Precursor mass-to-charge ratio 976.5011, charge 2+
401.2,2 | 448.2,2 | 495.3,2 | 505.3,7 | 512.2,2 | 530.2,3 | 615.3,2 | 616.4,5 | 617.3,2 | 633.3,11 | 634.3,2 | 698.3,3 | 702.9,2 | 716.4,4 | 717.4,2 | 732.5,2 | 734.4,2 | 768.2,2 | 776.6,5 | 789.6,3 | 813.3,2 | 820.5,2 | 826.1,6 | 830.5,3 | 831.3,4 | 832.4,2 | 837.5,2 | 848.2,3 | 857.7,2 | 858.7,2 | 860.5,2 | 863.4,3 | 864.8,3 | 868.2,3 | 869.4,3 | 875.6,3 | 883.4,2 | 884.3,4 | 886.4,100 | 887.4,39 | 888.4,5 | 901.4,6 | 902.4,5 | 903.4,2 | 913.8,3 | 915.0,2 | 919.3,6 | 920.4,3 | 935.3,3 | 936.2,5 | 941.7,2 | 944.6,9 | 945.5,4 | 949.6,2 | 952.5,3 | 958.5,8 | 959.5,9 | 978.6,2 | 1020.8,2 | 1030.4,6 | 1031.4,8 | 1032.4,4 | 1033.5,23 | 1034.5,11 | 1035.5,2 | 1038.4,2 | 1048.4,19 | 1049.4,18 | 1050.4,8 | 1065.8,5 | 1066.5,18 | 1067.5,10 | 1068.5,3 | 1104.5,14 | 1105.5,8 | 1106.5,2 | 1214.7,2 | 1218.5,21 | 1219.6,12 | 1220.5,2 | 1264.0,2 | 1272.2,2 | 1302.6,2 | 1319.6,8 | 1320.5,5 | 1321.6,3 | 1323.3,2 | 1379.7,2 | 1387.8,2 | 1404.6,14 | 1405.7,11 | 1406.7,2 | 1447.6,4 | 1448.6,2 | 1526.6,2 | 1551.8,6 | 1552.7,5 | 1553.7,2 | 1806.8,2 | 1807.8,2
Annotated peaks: 448.2 (y4) | 505.3 (y5) | 633.3 (y6) | 732.5 (y7) | 886.4 (y9) | 1033.5 (y10) | 1104.5 (y11) | 1218.5 (y12) | 1404.6 (y13) | 1551.8 (y14) | 848.2 (b7) | 919.3 (b8) | 1066.5 (b9) | 1220.5 (b11) | 1319.6 (b12) | 1447.6 (b13) | 615.3 (y6-18) | 616.4 (y6-17) | 869.4 (y9-17) | 530.2 (b5-18) | 716.4 (b6-18) | 830.5 (b7-18) | 831.3 (b7-17) | 901.4 (b8-18) | 1048.4 (b9-18) | 1302.6 (b12-17) | 617.3 (y6-17 isotope) | 634.3 (y6 isotope) | 717.4 (b6-18 isotope) | 832.4 (b7-17 isotope) | 887.4 (y9 isotope) | 920.4 (b8 isotope) | 1034.5 (y10 isotope) | 1067.5 (b9 isotope) | 1105.5 (y11 isotope) | 1219.6 (y12 isotope) | 1320.5 (b12 isotope) | 1405.7 (y13 isotope) | 1448.6 (b13 isotope) | 1552.7 (y14 isotope)
Ranked matches:
- TTVVFWNAM[Oxidation]PGVQGSTLK, firm, 99%
Mods: oxidation on M9 | Elemental formula: C88H138N22O26S | Matched intensity: 67% | Cleavages seen: 10 of 17 | Stretches of unproven order: T1-V4, P10-G11, S15-K18

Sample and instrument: Protease: trypsin. Acquisition: CID on LTQ Orbitrap Velos. Fragments were measured at unit resolution, so match them within 0.5 m/z.